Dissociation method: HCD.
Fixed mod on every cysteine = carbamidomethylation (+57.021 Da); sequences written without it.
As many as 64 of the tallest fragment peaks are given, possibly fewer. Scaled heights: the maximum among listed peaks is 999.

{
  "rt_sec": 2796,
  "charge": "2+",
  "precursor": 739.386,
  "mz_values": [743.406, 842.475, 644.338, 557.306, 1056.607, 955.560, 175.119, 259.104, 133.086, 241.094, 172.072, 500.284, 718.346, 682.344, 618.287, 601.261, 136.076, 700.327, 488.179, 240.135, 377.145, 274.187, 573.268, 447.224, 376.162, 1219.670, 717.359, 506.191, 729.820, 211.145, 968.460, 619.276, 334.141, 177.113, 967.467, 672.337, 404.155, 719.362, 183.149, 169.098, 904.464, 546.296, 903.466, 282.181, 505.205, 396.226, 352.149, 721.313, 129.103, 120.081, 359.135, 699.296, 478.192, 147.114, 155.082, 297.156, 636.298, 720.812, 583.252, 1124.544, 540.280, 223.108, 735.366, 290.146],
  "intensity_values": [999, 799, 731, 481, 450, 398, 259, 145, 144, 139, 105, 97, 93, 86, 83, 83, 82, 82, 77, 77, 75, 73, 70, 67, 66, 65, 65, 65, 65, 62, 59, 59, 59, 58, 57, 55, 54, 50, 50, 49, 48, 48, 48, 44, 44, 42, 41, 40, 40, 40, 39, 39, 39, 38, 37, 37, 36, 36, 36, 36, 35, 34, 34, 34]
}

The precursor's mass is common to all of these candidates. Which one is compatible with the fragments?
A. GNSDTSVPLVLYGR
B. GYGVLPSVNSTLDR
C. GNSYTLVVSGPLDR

GNSYTLVVSGPLDR, candidate C.

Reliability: 0.99
Fragment assignments: 175.12 y1 | 290.15 y2 | 500.28 y4 | 557.31 y5 | 644.34 y6 | 743.41 y7 | 842.48 y8 | 955.56 y9 | 1056.61 y10 | 1219.67 y11 | 172.07 b2 | 259.10 b3 | 636.30 b6 | 735.37 b7 | 540.28 y5-NH3 | 241.09 b3-H2O | 404.16 b4-H2O | 505.21 b5-H2O | 506.19 b5-NH3 | 618.29 b6-H2O | 619.28 b6-NH3 | 717.36 b7-H2O | 718.35 b7-NH3 | 903.47 b9-H2O | 155.08 GP internal | 183.15 PL-CO internal | 211.15 PL internal | 334.14 SYT-H2O internal | 352.15 SYT internal | 136.08 imm Y | 904.46 b9-H2O 13C